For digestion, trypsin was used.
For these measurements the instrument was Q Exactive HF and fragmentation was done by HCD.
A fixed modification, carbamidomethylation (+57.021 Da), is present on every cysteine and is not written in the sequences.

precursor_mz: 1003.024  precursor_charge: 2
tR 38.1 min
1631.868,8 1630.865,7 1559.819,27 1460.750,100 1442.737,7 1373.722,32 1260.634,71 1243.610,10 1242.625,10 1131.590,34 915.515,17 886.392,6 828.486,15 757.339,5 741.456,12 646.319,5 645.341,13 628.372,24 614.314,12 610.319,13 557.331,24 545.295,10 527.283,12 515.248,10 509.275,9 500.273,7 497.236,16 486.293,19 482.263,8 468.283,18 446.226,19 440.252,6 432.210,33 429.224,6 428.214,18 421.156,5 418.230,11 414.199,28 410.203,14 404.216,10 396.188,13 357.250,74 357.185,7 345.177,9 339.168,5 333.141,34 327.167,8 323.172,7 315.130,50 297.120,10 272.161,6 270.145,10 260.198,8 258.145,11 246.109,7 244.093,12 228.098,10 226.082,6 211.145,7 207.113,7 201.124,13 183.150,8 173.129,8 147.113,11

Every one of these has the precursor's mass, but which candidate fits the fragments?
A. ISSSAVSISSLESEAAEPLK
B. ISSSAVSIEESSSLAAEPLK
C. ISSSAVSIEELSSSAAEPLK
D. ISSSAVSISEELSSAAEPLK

Best fit: B
The b and y ion matches total 14 for A, 18 for B, 15 for C and 15 for D.

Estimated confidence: almost certain, 99%
Annotation:
147.11: y1
260.20: y2
357.25: y3
486.29: y4
557.33: y5
628.37: y6
741.46: y7
828.49: y8
915.52: y9
1131.59: y11
1260.63: y12
1373.72: y13
1460.75: y14
1559.82: y15
1630.87: y16
201.12: b2
446.23: b5
545.30: b6
468.28: y4-H2O
1242.63: y12-H2O
1243.61: y12-NH3
1442.74: y14-H2O
270.15: b3-H2O
428.21: b5-H2O
527.28: b6-H2O
614.31: b7-H2O
173.13: a2
418.23: a5
183.15: PL-CO internal
211.15: PL internal
228.10: SSA-H2O internal
246.11: SSA internal
258.15: SAV internal
272.16: SLA internal
333.14: SSSA internal
345.18: SSAV internal
1631.87: y16 iso1